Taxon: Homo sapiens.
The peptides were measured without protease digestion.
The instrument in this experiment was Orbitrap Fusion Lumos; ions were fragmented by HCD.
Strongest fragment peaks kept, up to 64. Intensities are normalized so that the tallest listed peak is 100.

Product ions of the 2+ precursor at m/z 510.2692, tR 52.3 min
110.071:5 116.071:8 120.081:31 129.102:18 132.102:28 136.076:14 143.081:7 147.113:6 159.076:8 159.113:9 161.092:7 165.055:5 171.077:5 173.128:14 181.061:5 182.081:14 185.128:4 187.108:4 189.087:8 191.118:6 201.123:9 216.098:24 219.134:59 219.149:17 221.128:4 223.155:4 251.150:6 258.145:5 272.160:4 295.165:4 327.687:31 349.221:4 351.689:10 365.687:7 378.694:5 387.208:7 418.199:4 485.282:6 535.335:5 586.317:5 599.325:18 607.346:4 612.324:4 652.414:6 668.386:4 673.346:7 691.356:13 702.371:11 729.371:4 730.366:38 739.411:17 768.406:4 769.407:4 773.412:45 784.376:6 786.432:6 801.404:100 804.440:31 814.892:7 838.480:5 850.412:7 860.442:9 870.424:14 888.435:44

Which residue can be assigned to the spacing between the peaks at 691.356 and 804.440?
The spacing of 113.084 matches leucine or isoleucine (L/I), whose residue mass is 113.084.

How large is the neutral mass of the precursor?
A neutral mass of 1018.524 Da follows from (m/z − 1.00728) × 2.

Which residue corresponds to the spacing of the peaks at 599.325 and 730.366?
The gap comes to 131.041. The residue that fits is methionine (M), residue mass 131.040.

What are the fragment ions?
y1 +L 132.102
y2 +S 219.134
y6 691.356
y7 +I 804.440
b2 +SQ 216.098
b4 +IR 485.282
b5 +N 599.325
b6 +M 730.366
b6 2+ 365.687
b7 +A 801.404
b8 +S 888.435
y2-H2O 201.123
y3-H2O 272.160
y6-H2O 673.346
y7-H2O 786.432
b7-NH3 784.376
b8-H2O 870.424
a6 702.371
a7 773.412
a8 860.442
internal AS 159.076

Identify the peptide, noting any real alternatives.
SQIRNMASL - 0.99

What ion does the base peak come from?
The identity of the m/z 801.404 peak is b7: the first 7 residues (SQIRNMA), charge 1+.

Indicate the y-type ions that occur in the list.
y1, y2, y6 and y7.